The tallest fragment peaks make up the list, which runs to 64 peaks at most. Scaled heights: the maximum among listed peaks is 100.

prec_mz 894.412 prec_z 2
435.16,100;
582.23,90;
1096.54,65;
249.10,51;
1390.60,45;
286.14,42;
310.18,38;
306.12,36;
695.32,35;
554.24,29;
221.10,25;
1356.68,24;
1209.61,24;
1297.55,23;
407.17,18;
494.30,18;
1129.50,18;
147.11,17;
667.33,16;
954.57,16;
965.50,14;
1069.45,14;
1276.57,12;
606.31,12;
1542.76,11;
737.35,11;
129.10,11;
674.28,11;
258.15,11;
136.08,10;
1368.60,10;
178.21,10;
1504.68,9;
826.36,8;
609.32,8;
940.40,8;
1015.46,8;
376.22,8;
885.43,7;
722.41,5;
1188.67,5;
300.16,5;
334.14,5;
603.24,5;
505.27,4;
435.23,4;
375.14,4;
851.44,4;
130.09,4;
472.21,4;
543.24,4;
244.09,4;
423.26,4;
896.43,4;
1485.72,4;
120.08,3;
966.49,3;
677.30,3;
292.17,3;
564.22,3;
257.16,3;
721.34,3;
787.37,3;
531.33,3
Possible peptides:
  DGLIDFNEFMTETQK (0.90)
PTMs: none
Chemical formula: C78H118N18O28S
Matched intensity: 12%
Backbone bonds with an ion: 6 of 14
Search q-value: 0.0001
Residues the ladder does not order: D1-L3, I4-F9, T13-Q14
Peak labels: imm F 120.08, y1-H2O 129.10, y1-NH3 130.09, y1 147.11, y2-H2O 257.16, a3 258.15, b3 286.14, y3 376.22, y4 505.27, y5 606.31, y6 737.35

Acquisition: The study's record names Spodoptera frugiperda and Trichoplusia ni. The sample: strain: High Five; material: cells; extract: tryptic peptides, high pH reversed-phase prefractionated; method: MaxQuant Andromeda peak list, HCD FTMS. Protease for the digest: trypsin. These are deconvoluted peaks, so an ion of higher charge, the precursor included, can appear at its 1+ m/z.